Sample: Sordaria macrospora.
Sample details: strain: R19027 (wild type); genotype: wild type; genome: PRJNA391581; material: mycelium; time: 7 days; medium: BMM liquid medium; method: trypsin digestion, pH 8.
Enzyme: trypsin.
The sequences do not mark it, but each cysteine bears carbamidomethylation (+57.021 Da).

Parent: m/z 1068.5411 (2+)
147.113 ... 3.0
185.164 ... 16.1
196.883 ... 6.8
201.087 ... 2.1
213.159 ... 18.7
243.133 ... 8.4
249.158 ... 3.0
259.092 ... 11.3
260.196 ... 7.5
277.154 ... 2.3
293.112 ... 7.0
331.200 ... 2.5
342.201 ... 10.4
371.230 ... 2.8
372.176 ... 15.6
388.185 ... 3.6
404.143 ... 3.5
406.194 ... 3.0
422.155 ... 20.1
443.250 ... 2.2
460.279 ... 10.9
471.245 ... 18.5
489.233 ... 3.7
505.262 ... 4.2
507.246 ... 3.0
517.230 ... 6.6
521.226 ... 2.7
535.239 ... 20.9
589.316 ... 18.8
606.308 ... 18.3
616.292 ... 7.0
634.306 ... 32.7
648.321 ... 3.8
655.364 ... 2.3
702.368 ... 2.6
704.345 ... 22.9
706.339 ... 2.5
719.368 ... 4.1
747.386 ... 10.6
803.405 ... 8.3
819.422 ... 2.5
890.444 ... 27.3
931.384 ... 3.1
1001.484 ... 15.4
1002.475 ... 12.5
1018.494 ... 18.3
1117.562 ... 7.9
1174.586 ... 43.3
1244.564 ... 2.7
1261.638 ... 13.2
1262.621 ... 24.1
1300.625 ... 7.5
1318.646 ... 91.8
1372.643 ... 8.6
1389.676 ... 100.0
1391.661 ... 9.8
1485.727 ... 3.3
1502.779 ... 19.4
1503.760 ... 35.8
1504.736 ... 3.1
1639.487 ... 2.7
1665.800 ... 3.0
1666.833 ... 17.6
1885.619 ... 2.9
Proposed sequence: VLEEYIAGSGVQSVDEAELK
Estimated confidence: 99%
Mods: none | Elemental formula: C93H150N22O35 | Theoretical neutral mass: 2135.0634 Da | Mass error: +2.0 ppm | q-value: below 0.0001 | Protein: Altered inheritance of mitochondria protein 41 (AIM41, A0A8S9A0Y3) | Protein positions: 140-159 | Organism: Sordaria macrospora | Observed mass: 2135.068 Da
Marked peaks: y14 1389.676; y13 1318.646; y11 1174.586; b5 634.306; y8 890.444; y6 704.345; internal LEEY 535.239; internal EEY 422.155; y15 1502.779; y5 589.316; b2 213.159; b4 471.245; y9 1018.494; a5 606.308; a2 185.164; internal LEE 372.176; b10-H2O 1001.484; y12 1261.638; internal EE 259.092; y4 460.279; b6 747.386; b3 342.201; y14-NH3 1372.643; internal LE 243.133; y7 803.405; y10 1117.562; y2 260.196; y13-H2O 1300.625; b5-H2O 616.292; internal EY 293.112; internal EYI-H2O 388.185; internal EEY-H2O 404.143; y15-NH3 1485.727; internal EYI 406.194; y16 1665.800; y1 147.113; internal YI-CO 249.158; y3-H2O 371.230; internal YI 277.154; y4-NH3 443.250; internal EA 201.087